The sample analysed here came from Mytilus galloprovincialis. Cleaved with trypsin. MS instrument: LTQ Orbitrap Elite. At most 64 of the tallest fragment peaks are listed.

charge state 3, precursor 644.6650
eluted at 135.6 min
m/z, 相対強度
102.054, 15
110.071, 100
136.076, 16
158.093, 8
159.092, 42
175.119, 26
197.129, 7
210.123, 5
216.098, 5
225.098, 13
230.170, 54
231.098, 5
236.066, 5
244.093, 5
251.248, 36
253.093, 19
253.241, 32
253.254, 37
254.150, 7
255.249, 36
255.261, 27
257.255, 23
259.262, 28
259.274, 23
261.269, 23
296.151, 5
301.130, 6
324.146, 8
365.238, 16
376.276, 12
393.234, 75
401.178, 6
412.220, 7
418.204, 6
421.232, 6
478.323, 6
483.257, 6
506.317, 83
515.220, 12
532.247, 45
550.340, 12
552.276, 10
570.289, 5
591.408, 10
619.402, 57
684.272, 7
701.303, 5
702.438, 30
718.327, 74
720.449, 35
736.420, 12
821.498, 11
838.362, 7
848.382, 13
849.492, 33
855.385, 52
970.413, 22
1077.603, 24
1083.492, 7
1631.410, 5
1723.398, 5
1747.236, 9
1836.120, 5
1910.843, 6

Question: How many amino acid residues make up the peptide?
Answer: The peptide is 13 residues long.

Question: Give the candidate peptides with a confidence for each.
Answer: [TMT6plex]-YLLTEIDHWNNER - very high

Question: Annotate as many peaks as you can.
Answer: 102.054 [imm(E)], 110.071 [imm(H)], 136.076 [imm(Y)], 158.093 [y1-NH3], 159.092 [imm(W)], 175.119 [y1], 216.098 [internal-NE-CO], 225.098 [internal-DH-CO], 230.170 [tag ion], 231.098 [internal-TE], 244.093 [internal-NE], 253.093 [internal-DH], 296.151 [internal-HW-CO], 301.130 [internal-WN], 324.146 [internal-HW], 365.238 [a1], 393.234 [b1], 401.178 [y3-NH3], 418.204 [y3], 478.323 [a2], 506.317 [b2], 515.220 [y4-NH3], 532.247 [y4], 591.408 [a3], 619.402 [b3], 701.303 [y5-NH3], 702.438 [b4-H2O], 718.327 [y5], 720.449 [b4], 821.498 [a5], 838.362 [y6-NH3], 849.492 [b5], 855.385 [y6], 970.413 [y7], 1077.603 [b7], 1083.492 [y8]

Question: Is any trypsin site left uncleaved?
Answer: No missed sites.

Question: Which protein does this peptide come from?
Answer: HSac2 domain-containing protein (MGAL_10B085718, A0A8B6HL43), residues 124 to 136.

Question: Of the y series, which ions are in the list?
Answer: y1, y3, y4, y5, y6, y7 and y8.

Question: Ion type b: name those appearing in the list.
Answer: b1, b2, b3, b4, b5 and b7.